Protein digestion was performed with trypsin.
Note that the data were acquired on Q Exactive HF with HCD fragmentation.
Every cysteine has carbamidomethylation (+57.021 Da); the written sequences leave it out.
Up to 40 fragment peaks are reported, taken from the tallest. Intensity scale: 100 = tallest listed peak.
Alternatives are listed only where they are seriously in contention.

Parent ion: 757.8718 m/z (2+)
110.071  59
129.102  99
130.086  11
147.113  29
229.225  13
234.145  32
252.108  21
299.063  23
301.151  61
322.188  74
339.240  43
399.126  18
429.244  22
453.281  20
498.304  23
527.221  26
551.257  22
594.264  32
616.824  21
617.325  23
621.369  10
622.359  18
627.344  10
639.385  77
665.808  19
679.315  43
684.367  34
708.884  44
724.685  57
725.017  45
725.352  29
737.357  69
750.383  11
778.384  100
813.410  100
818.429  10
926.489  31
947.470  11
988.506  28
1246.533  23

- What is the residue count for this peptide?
  The peptide has 13 residues.

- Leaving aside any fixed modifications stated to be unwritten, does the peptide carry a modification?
  Yes, specifically phosphorylation on S12.

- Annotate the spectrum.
  399.13: y3
527.22: y4
737.36: y6
665.81: y11²⁺
322.19: b3
551.26: b5
679.32: b6
778.38: b7
988.51: b9
301.15: y3-H3PO4
429.24: y4-H3PO4
639.39: y6-H3PO4
947.47: y8-NH3
616.82: y11-H3PO4²⁺
750.38: a7
708.88: precursor-H3PO4²⁺
252.11: internal HN
339.24: internal PLK
453.28: internal PLKN
110.07: immonium H
617.33: y11-H3PO4²⁺ M+1

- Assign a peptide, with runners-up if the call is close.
  ALHNDQVPLKNS(+79.97)V, 99%

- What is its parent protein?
  Ig-like domain-containing protein (zig-11, Q9BPN5), residues 292 to 304.

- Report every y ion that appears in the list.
  y3, y4, y6 and y11.